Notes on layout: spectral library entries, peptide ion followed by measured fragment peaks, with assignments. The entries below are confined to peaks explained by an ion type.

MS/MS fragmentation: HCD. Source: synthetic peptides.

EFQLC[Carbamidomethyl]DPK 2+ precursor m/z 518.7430
101.071 = 122 = imm Q
102.055 = 30 = a1
120.081 = 286 = imm F
129.102 = 140 = y1-H2O
130.086 = 53 = y1-NH3
133.043 = 34 = imm C(cam)
147.113 = 161 = y1
214.155 = 18 = internal-QL-CO
226.155 = 134 = y2-H2O
227.138 = 13 = y2-NH3
242.148 = 18 = internal-QL
244.165 = 999 = y2
249.123 = 224 = a2
259.108 = 122 = b2-H2O
276.064 = 48 = internal-C[Carbamidomethyl]D
276.132 = 73 = internal-FQ
342.164 = 28 = y3-NH3
359.193 = 44 = y3
387.166 = 188 = b3-H2O
389.150 = 31 = internal-LC[Carbamidomethyl]D
405.180 = 18 = b3
632.307 = 161 = y5
742.353 = 16 = y6-H2O
743.339 = 58 = y6-NH3
760.366 = 56 = y6
Est. probability: 99%

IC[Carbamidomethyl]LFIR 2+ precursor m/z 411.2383
112.087 = 10 = imm R-NH3
120.081 = 92 = imm F
133.043 = 25 = imm C(cam)
175.119 = 204 = y1
246.127 = 136 = a2
271.176 = 28 = y2-NH3
274.121 = 245 = b2
288.204 = 53 = y2
354.695 = 74 = y5(2+)
387.209 = 22 = b3
418.246 = 19 = y3-NH3
435.271 = 265 = y3
548.355 = 938 = y4
691.363 = 23 = y5-NH3
708.385 = 999 = y5
Est. probability: 98%